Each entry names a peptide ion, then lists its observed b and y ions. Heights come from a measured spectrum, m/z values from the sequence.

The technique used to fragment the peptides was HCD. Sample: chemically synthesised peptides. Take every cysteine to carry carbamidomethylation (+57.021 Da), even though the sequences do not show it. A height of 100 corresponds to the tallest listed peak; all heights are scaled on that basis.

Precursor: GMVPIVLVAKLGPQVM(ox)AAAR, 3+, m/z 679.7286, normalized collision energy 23
[175.119,1%] (y1)
[189.069,17%] (b2)
[288.138,13%] (b3)
[385.190,2%] (b4)
[430.226,5%] (y8++)
[458.737,22%] (y9++)
[498.274,3%] (b5)
[515.279,1%] (y10++)
[535.266,1%] (y5)
[579.327,9%] (y11++)
[597.343,6%] (b6)
[614.845,17%] (y12++)
[664.379,27%] (y13++)
[710.427,5%] (b7)
[720.921,30%] (y14++)
[770.456,34%] (y15++)
[809.495,1%] (b8)
[826.998,5%] (y16++)
[875.524,100%] (y17++)
[916.467,28%] (y9)
[925.058,2%] (y18++)
[1029.551,2%] (y10)

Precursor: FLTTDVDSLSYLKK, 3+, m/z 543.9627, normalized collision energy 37
[147.113,75%] (y1)
[261.160,65%] (b2)
[275.208,82%] (y2)
[388.292,40%] (y3)
[477.269,12%] (y8++)
[526.803,11%] (y9++)
[551.355,28%] (y4)
[578.282,10%] (b5)
[584.316,20%] (y10++)
[634.840,17%] (y11++)
[638.387,82%] (y5)
[751.471,21%] (y6)
[838.503,52%] (y7)
[953.530,100%] (y8)
[1052.599,33%] (y9)
[1167.626,51%] (y10)
[1268.673,13%] (y11)

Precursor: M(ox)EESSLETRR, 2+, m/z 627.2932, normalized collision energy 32
[175.119,60%] (y1)
[277.085,31%] (b2)
[331.220,3%] (y2)
[337.701,3%] (y5++)
[381.217,7%] (y6++)
[406.128,24%] (b3)
[424.733,85%] (y7++)
[432.268,43%] (y3)
[489.254,100%] (y8++)
[493.160,6%] (b4)
[540.237,2%] (b9++)
[553.775,21%] (y9++)
[561.310,7%] (y4)
[580.192,2%] (b5)
[693.276,2%] (b6)
[761.426,10%] (y6)
[822.319,3%] (b7)
[848.458,14%] (y7)
[977.501,10%] (y8)
[1079.467,11%] (b9)

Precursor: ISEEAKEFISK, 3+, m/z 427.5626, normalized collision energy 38
[147.113,68%] (y1)
[201.123,21%] (b2)
[234.145,100%] (y2)
[347.229,17%] (y3)
[411.740,6%] (y7++)
[494.297,24%] (y4)
[584.298,10%] (y10++)
[623.340,29%] (y5)
[751.435,17%] (y6)
[822.472,19%] (y7)
[951.515,15%] (y8)

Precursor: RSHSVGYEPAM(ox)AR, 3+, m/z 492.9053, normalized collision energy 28
[175.119,2%] (y1)
[191.103,2%] (b3++)
[232.618,1%] (y4++)
[234.619,12%] (b4++)
[244.140,1%] (b2)
[246.156,3%] (y2)
[281.144,43%] (y5++)
[284.154,10%] (b5++)
[312.664,26%] (b6++)
[345.666,1%] (y6++)
[381.199,11%] (b3)
[393.191,4%] (y3)
[394.196,23%] (b7++)
[455.708,1%] (y8++)
[458.717,62%] (b8++)
[464.229,8%] (y4)
[468.231,14%] (b4)
[505.242,1%] (y9++)
[507.244,2%] (b9++)
[542.762,1%] (b10++)
[561.281,100%] (y5)
[567.300,14%] (b5)
[616.280,1%] (b11++)
[624.321,26%] (b6)
[690.324,15%] (y6)
[787.385,15%] (b7)
[853.387,4%] (y7)
[910.409,19%] (y8)
[916.427,17%] (b8)
[1009.477,1%] (y9)
[1096.509,1%] (y10)